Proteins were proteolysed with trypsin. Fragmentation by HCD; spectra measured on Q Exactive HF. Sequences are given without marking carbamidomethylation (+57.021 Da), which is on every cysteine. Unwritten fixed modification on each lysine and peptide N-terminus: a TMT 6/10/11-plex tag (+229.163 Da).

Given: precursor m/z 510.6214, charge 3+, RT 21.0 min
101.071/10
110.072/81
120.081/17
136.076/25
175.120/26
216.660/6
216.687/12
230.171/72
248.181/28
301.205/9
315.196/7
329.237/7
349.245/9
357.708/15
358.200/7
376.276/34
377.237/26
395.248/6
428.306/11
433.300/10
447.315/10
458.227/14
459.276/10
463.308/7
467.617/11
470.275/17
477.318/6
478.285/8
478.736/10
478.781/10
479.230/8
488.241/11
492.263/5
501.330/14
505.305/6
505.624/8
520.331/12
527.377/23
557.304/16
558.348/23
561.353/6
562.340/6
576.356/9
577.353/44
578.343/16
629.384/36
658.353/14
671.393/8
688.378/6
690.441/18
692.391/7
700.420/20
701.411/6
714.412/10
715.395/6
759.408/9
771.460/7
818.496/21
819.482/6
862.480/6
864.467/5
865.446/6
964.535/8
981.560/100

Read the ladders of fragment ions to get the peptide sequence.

The precursor ion (m/z 510.6214, charge 3+) has a neutral mass of 1528.842 Da.

From the C-terminus, the y series, with water plus one proton (19.018) as its origin:
y1 175.120: +156.102 = R
y? 470.275: +295.155 = unidentified residues
y? 557.304: +87.029 = S
y? 658.353: +101.049 = T
y? 759.408: +101.055 = T
Going from the last y ion to the whole peptide (MH+): 770.44 = unidentified residues

b ladder (N-terminus first), start = proton (1.007):
b1 301.205: +300.198 = A with the terminal +229.16
b3 459.276: +158.071 = a gap consistent with A + S, or G + T
b4 558.348: +99.072 = V
b5 629.384: +71.036 = A
b6 700.420: +71.036 = A
b7 771.460: +71.040 = A

So far the sequence reads A(158.071 Da)VAAATTS(295.155 Da)R, with masses in place of the unread parts.

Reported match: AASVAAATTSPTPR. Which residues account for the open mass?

AS weighs 158.069, for the gap of 158.071.
PTP weighs 295.153, for the gap of 295.155.
Peptide mass: 1528.841 Da (calculated).

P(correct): 99%
Ion assignments:
y1: 175.120
intact tag: 230.171
b1: 301.205
b3: 459.276
y4: 470.275
y5: 557.304
b4: 558.348
b5: 629.384
y6: 658.353
b6: 700.420
y7: 759.408
b7: 771.460
Probable co-eluting peptide: VVVYQHGSGK (3+), giving y1 376.276, b2 428.306, y2 433.300, y3 520.331, b3 527.377, y4 577.353, b4 690.441, y5 714.412, b5 818.496